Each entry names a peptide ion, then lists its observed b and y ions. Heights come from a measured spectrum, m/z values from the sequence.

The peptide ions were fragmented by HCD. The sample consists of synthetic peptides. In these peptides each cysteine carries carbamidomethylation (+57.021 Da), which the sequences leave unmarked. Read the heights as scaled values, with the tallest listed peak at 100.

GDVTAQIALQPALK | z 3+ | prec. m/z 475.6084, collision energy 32
147.113;25 "y1",
173.056;21 "b2",
214.647;7 "y4++",
260.197;21 "y2",
272.124;6 "b3",
331.234;7 "y3",
335.218;3 "y6++",
373.172;8 "b4",
427.279;2 "y8++",
428.287;100 "y4",
444.209;11 "b5",
526.827;3 "y10++",
556.345;15 "y5",
572.267;9 "b6",
626.885;1 "y12++",
669.429;49 "y6",
685.352;13 "b7",
740.466;63 "y7",
756.389;4 "b8",
853.551;24 "y8",
869.473;1 "b9",
981.609;2 "y9",
997.531;1 "b10",
1052.646;1 "y10",
1153.694;1 "y11"

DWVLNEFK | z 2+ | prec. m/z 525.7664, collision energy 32
147.113;27 "y1",
294.181;26 "y2",
302.114;72 "b2",
401.182;7 "b3",
423.224;7 "y3",
514.266;1 "b4",
537.267;21 "y4",
628.309;1 "b5",
650.351;68 "y5",
749.419;100 "y6",
757.352;1 "b6",
935.499;1 "y7"

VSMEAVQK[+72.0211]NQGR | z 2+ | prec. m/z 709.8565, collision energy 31
175.119;10 "y1",
187.108;18 "b2",
232.140;22 "y2",
318.148;8 "b3",
360.199;13 "y3",
401.712;3 "y6++",
447.191;8 "b4",
451.246;5 "y7++",
474.242;41 "y4",
486.765;1 "y8++",
518.228;21 "b5",
551.286;1 "y9++",
616.806;2 "y10++",
617.296;8 "b6",
674.358;50 "y5",
745.355;2 "b7",
802.417;100 "y6",
901.485;64 "y7",
945.471;3 "b8",
972.522;69 "y8",
1059.514;1 "b9",
1101.565;34 "y9",
1187.573;1 "b10",
1232.605;15 "y10",
1244.594;1 "b11",
1319.637;9 "y11"

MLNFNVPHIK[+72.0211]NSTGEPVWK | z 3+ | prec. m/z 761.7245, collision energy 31
147.113;77 "y1",
245.132;100 "b2",
333.192;81 "y2",
359.175;43 "b3",
477.237;45 "b8++",
506.243;1 "b4",
529.313;84 "y4",
609.312;4 "y10++",
658.356;23 "y5",
719.354;8 "b6",
734.374;45 "b12++",
734.383;45 "y12++",
782.910;88 "y13++",
813.409;17 "b14++",
816.407;18 "b7",
816.425;18 "y7",
832.444;17 "y14++",
877.930;3 "b15++",
903.457;61 "y8",
953.466;5 "b8",
962.999;33 "y16++",
1017.500;10 "y9",
1020.021;25 "y17++",
1066.550;4 "b9",
1076.563;25 "y18++",
1217.616;18 "y10",
1330.700;16 "y11",
1467.741;5 "b12",
1467.759;5 "y12",
1564.812;19 "y13",
1625.810;5 "b14"

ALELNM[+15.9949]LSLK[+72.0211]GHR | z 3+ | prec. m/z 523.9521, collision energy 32
156.593;3 "y2++",
175.119;100 "y1",
185.128;72 "b2",
285.161;3 "y4++",
312.178;14 "y2",
314.171;19 "b3",
369.199;51 "y3",
385.219;9 "y6++",
441.761;4 "y7++",
515.279;29 "y8++",
541.298;16 "b5",
569.315;30 "y4",
572.301;36 "y9++",
601.328;14 "b10++",
628.843;16 "y10++",
629.839;6 "b11++",
682.399;17 "y5",
693.364;24 "y11++",
769.432;80 "y6",
882.516;17 "y7",
888.450;7 "b8",
1001.534;1 "b9",
1029.551;3 "y8",
1143.594;1 "y9"

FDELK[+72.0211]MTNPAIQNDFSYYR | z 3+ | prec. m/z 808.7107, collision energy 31
175.119;36 "y1",
263.103;27 "b2",
338.182;18 "y2",
353.176;1 "b5++",
392.145;36 "b3",
469.220;7 "b7++",
501.246;20 "y3",
505.229;14 "b4",
526.242;10 "b8++",
546.741;4 "y8++",
574.768;2 "b9++",
588.278;32 "y4",
603.283;3 "y9++",
687.328;24 "y11++",
705.345;22 "b5",
735.346;53 "y5",
836.386;17 "b6",
850.373;28 "y6",
937.434;10 "b7",
960.451;1 "y15++",
964.416;76 "y7",
1051.476;40 "b8",
1092.474;100 "y8",
1205.559;58 "y9",
1219.566;6 "b10",
1276.596;8 "y10",
1332.650;2 "b11",
1373.648;12 "y11",
1487.691;1 "y12",
1588.739;1 "y13"

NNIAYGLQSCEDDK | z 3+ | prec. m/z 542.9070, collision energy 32
147.113;75 "y1",
189.087;6 "y3++",
229.093;68 "b2",
262.140;53 "y2",
342.177;30 "b3",
377.140;6 "y6++",
377.167;19 "y3",
413.214;29 "b4",
497.711;6 "y8++",
506.209;31 "y4",
633.299;42 "b6",
643.272;1 "y11++",
666.240;27 "y5",
746.383;4 "b7",
753.272;100 "y6",
881.331;24 "y7",
994.415;15 "y8",
1051.436;35 "y9",
1214.499;2 "y10"

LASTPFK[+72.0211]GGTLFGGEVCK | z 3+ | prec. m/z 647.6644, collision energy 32
147.113;100 "y1",
185.128;69 "b2",
272.160;31 "b3",
296.642;10 "y5++",
307.143;6 "y2",
373.208;48 "b4",
437.737;2 "b8++",
505.752;18 "y9++",
516.772;2 "b10++",
562.774;41 "y11++",
617.329;9 "b6",
646.848;6 "b12++",
649.297;56 "y6",
817.445;11 "b7",
817.925;2 "b16++",
897.940;6 "b17++",
909.450;11 "y8",
931.488;19 "b9",
1010.498;3 "y9",
1032.536;15 "b10",
1067.519;7 "y10",
1124.541;7 "y11",
1145.620;11 "b11",
1324.657;3 "y12",
1349.710;1 "b13"

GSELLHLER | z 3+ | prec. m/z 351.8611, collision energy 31
145.061;20 "b2",
175.119;100 "y1",
209.126;13 "y3++",
277.656;41 "y4++",
304.162;13 "y2",
334.198;48 "y5++",
390.740;15 "y6++",
417.246;33 "y3",
440.232;1 "b8++",
455.261;21 "y7++",
498.777;10 "y8++",
500.271;3 "b5",
554.305;29 "y4",
667.389;13 "y5"

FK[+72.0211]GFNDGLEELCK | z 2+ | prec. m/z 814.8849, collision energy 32
147.113;56 "y1",
348.192;100 "b2",
405.213;61 "b3",
420.228;9 "y3",
424.713;10 "y7++",
666.325;2 "b5",
781.352;7 "b6",
951.457;60 "b8",
963.445;14 "y8",
1077.488;5 "y9",
1080.500;9 "b9",
1224.557;3 "y10",
1281.578;50 "y11"

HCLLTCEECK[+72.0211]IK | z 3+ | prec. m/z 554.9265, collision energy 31
147.113;100 "y1",
260.197;34 "y2",
411.181;3 "b3",
460.313;40 "y3",
625.313;10 "b5",
683.341;14 "y10++",
749.386;2 "y5"